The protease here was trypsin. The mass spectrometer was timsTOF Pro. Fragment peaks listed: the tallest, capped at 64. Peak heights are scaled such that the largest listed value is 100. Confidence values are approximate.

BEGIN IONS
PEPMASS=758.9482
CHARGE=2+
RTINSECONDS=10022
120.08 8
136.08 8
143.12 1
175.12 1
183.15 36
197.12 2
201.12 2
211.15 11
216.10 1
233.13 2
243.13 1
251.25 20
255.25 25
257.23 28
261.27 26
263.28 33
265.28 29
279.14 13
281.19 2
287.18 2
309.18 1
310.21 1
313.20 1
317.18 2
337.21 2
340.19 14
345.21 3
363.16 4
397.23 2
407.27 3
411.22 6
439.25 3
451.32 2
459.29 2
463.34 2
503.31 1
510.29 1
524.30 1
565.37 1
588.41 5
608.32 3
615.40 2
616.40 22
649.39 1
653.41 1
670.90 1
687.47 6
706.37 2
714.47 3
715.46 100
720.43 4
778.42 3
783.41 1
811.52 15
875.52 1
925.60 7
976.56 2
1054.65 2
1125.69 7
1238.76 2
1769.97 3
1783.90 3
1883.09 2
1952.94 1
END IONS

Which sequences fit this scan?
(tmtpro)-TPIVPLEALPY (almost certain, 99%)

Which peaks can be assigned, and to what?
715.46 [b4] | 616.40 [b3] | 340.19 [PLE internal] | 279.14 [y2] | 136.08 [imm Y] | 925.60 [b6] | 1125.69 [b8] | 411.22 [PLEA internal] | 687.47 [a4] | 588.41 [a3] | 407.27 [PIVP internal] | 1238.76 [b9] | 1054.65 [b7] | 503.31 [b2] | 524.30 [PLEAL internal] | 649.39 [PIVPLE internal] | 310.21 [PIV internal]